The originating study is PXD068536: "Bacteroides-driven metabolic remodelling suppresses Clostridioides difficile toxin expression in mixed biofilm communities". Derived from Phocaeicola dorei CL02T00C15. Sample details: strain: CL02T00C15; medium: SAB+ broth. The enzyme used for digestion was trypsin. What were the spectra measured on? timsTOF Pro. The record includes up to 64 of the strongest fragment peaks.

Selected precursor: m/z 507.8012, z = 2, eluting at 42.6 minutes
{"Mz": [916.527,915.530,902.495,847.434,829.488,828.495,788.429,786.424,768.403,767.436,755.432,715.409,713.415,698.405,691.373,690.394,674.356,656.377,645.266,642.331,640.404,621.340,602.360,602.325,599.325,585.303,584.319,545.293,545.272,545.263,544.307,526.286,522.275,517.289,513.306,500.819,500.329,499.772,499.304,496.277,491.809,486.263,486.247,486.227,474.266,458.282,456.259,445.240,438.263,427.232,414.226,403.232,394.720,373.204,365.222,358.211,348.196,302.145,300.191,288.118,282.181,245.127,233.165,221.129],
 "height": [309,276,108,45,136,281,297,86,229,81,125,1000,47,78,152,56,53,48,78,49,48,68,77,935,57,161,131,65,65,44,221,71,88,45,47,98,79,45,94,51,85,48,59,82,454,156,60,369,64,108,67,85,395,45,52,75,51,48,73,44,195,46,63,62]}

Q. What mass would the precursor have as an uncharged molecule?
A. 1013.588 Da. Working: subtract the proton mass 1.00728 from the m/z, then multiply by 2.

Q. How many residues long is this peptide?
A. Peptide length = 9 residues.

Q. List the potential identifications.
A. VSIIQAIDR (99%)

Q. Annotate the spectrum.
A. 715.409 y6, 602.325 y5, 474.266 y4, 916.527 y8 isotope, 828.495 y7, 915.530 y8, 282.181 b3-H2O, 585.303 y5-NH3, 584.319 y5-H2O, 403.232 y3, 358.211 y6++, 300.191 b3, 456.259 y4-H2O

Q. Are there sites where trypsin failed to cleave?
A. None were missed.

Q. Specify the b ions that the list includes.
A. b3.

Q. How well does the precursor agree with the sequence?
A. Error in ppm: +0.9 (calculated m/z 507.8007).